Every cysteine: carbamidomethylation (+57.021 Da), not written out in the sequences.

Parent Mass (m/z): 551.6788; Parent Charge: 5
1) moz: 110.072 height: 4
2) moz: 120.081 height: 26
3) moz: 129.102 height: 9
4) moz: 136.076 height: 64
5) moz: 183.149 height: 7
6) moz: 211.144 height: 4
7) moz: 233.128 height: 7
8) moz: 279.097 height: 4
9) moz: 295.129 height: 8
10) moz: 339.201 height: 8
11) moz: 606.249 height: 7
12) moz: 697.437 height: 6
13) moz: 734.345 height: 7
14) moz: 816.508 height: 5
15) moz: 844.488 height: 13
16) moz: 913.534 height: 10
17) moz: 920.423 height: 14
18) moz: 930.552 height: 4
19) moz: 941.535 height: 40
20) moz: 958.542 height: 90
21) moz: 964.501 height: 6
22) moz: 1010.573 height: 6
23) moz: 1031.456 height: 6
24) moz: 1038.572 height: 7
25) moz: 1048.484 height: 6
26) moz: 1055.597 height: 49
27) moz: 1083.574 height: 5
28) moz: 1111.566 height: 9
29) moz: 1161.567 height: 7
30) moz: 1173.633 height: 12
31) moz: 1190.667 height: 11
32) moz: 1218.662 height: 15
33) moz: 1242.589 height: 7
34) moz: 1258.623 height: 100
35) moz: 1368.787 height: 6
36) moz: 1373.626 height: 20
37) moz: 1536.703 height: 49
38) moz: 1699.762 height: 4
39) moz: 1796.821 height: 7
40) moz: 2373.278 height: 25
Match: KRLGELFNPYYDPLQWKSSHFE [near certain, 99%]
Modifications: none; Calculated mass: 2753.3602 Da; Error: -0.9 ppm; Bond coverage: 13 of 21; Protein match: Secretogranin-1 (CHGB, P05060); Residues: 516-537; Taxon: Homo sapiens; Order taken from the database: K1-L6, S18-H20, F21-E22
Fragment ions:
1258.623	y10
958.542	b8
136.076	imm. Y
1536.703	y12
1055.597	b9
120.081	imm. F
1373.626	y11
1218.662	b10
920.423	y7
844.488	b7
1190.667	a10
339.201	int. PLQ
295.129	y2
183.149	int. PL-CO
734.345	y6
1038.572	b9-NH3
1796.821	y14
1161.567	y9
606.249	y5
697.437	b6
1048.484	y8
1031.456	y8-NH3
816.508	a7
279.097	int. YD
211.144	int. PL
1699.762	y13
110.072	imm. H
930.552	a8

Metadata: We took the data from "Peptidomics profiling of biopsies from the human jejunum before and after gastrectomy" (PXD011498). organism=Homo sapiens. Biopsies were homogenised in 6 M guanidine HCl, proteins were precipitated with 80% acetonitrile, and peptides were cleaned by HLB micro-elution SPE, then reduced and alkylated. Nano/normal-flow LC-MS/MS ran on a Q Exactive Plus with data-dependent acquisition; peptides were identified in Peaks. Experimental condition: material: jejunum biopsy tissue; extract: peptides, guanidine HCl homogenate, acetonitrile precipitation, HLB solid phase extraction, reduced and alkylated. Take into account that no protease digestion was applied to these peptides.